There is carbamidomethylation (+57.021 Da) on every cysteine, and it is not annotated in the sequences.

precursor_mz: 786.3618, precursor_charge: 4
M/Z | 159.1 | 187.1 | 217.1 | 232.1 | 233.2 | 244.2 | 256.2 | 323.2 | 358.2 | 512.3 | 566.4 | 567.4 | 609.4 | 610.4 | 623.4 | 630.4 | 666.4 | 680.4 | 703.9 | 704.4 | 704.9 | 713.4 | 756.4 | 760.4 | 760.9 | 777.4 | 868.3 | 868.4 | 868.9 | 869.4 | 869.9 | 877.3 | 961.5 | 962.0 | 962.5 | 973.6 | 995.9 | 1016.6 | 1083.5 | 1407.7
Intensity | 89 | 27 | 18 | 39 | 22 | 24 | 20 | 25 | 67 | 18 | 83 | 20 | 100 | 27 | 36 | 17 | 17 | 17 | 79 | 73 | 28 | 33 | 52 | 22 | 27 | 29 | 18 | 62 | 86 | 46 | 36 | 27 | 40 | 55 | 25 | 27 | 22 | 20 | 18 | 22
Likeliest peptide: unidentified

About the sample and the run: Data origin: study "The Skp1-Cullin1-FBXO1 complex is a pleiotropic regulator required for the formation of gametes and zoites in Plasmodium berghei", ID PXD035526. This sample is of Plasmodium berghei anka origin. Sample conditions: strain: ANKA; extract: anti-HA co-immunoprecipitation. Fragment tolerance: 0.5 m/z.